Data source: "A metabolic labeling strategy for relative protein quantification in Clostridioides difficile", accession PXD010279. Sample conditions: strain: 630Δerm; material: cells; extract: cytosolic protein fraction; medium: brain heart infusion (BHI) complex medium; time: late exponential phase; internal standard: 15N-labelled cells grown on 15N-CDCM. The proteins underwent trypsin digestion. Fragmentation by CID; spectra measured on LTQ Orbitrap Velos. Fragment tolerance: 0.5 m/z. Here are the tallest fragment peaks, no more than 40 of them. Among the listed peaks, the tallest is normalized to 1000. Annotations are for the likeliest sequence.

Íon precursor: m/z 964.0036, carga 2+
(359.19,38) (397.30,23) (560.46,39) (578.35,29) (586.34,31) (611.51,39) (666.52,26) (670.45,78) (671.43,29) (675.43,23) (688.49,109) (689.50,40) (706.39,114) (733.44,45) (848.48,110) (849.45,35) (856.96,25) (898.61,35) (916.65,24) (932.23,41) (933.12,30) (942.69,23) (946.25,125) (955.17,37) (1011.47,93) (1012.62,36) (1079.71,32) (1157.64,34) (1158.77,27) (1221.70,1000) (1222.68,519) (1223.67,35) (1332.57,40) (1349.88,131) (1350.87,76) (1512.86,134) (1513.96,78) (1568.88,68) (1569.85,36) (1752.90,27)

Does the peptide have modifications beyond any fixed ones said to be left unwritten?
Yes, namely oxidation on M11.

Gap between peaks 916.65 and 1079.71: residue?
Between the peaks lies a gap of 163.06, matching tyrosine (Y), for which the residue mass is 163.06.

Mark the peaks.
359.19,y3
586.34,y6
733.44,y7
848.48,y8
1011.47,y9
1221.70,y11
611.51,y11++
1349.88,y12
675.43,y12++
1512.86,y13
856.96,y15++
578.35,b5
706.39,b6
916.65,b8
1079.71,b9
1568.88,b14
1752.90,b16
1332.57,y12-NH3
666.52,y12-H2O++
397.30,b4-H2O
560.46,b5-H2O
688.49,b6-H2O
955.17,parent-H2O++
849.45,y8 isotope
1012.62,y9 isotope
1222.68,y11 isotope
1350.87,y12 isotope
1513.96,y13 isotope
1569.85,b14 isotope

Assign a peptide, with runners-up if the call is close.
1. LTTVYQPLYDM[Oxidation]GAVAIR (very strong, 99%)

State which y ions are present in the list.
y3, y6, y7, y8, y9, y11, y12, y13 and y15.

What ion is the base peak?
Ion y11 is the peak at m/z 1221.70: the last 11 residues (PLYDMGAVAIR), charge 1+.

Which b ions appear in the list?
b5, b6, b8, b9, b14 and b16.

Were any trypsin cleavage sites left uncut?
Missed cleavages: none.